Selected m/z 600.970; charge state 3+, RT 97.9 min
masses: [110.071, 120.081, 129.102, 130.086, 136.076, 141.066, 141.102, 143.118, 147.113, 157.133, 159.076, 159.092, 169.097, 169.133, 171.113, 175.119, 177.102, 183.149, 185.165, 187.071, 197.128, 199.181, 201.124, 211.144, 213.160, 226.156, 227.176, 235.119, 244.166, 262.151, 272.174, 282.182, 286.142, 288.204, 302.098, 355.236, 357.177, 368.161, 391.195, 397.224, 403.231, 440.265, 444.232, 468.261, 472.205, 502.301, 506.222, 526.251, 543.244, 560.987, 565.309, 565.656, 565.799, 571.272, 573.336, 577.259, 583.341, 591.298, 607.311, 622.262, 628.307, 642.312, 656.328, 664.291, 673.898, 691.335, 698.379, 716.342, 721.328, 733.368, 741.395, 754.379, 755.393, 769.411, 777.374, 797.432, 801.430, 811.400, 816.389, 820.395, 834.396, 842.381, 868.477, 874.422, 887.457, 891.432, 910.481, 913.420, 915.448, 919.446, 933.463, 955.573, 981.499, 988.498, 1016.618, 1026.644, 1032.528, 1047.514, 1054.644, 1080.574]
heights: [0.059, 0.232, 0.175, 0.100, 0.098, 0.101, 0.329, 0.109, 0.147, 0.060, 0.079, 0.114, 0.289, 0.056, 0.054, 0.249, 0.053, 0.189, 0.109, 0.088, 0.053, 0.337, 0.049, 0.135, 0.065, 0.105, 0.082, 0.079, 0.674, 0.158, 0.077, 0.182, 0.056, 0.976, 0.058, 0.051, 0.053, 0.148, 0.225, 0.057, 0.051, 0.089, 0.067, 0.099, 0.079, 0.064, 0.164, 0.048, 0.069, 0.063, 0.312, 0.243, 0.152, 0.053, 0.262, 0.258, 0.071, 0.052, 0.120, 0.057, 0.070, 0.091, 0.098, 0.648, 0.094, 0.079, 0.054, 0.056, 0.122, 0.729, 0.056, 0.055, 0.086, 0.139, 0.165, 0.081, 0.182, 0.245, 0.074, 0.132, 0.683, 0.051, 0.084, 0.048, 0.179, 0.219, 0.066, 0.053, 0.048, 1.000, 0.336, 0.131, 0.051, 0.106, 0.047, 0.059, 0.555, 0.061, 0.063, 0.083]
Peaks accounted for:
147.11	y1
244.17	y2
607.31	y5
754.38	y6
811.40	y7
981.50	y9
1080.57	y10
187.07	b2
622.26	b6
721.33	b7
820.40	b8
891.43	b9
1047.51	b11
129.10	y1-18
130.09	y1-17
226.16	y2-18
698.38	y13-18^2
159.08	a2
110.07	immonium H
120.08	immonium F
Candidate: ADNSPHVVAVGFTFDPK
Chance of being right: 99%
Runners-up: none close
Modified residues: none
Calculated mass: 1799.8842 Da
Matched intensity: 18%
Cleavages seen: 10 of 16
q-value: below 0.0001
From protein: F420H(2)-dependent biliverdin reductase (Rv2074, P9WLL7)
Location: 31-47
Species: Mycobacterium tuberculosis
Measured neutral mass: 1799.888 Da
Probable second peptide in the scan: APLWC(+57.02)AVDLR [z=2] - b2 169.10, y1 175.12, b3 282.18, y2 288.20, y3 403.23, b4 468.26, y4 502.30, y5 573.34, y6 733.37, b8 913.42, y7 919.45, y8 1032.53

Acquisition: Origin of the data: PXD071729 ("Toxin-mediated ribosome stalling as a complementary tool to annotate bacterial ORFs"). Taxon: Mycobacterium tuberculosis H37Rv. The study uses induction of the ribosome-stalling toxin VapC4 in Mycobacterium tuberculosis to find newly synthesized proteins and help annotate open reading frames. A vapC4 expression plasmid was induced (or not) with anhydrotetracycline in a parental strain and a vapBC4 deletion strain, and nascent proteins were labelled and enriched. Proteins were cut into peptides with trypsin. Data acquired on Orbitrap Eclipse.